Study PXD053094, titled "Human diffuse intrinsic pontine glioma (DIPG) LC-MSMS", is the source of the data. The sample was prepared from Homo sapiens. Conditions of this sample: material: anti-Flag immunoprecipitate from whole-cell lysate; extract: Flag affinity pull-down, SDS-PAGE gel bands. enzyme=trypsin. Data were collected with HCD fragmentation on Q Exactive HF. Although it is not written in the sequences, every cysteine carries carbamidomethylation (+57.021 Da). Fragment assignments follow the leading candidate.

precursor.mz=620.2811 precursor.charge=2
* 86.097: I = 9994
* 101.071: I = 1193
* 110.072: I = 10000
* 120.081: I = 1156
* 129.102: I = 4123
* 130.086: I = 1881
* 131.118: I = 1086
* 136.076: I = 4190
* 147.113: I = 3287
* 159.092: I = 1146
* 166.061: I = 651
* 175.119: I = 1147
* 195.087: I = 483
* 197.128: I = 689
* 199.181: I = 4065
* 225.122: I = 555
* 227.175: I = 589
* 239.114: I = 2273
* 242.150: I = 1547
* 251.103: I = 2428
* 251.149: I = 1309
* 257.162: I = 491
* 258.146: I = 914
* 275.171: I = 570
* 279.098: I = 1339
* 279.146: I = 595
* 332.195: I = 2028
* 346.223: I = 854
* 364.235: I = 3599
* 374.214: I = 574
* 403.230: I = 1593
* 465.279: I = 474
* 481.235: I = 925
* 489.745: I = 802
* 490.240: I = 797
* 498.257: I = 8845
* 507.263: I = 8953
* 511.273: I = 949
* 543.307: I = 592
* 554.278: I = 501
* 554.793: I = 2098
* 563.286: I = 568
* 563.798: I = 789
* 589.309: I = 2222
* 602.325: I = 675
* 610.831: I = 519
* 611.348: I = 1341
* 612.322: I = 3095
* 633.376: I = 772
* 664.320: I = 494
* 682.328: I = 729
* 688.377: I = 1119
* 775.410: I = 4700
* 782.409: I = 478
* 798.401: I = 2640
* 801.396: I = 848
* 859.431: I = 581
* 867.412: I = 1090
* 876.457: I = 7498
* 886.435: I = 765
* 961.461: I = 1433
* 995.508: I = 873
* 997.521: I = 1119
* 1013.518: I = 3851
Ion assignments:
101.071,immonium Q
110.072,immonium H
136.076,immonium Y
159.092,immonium W
175.119,y1+
251.103,a2+
279.098,b2+
374.214,y3+
481.235,y7++
511.273,y4+
612.322,y5+
798.401,y6+
961.461,y7+
Proposed sequence: DYYWTHQAR (confident)
Monoisotopic mass: 1238.5469 Da; Precursor error: +0.6 ppm; Intensity explained: 24%; Species: Homo sapiens; Precursor neutral mass: 1238.548 Da; Residues whose order the peaks leave open: D1-Y2, Q7-A8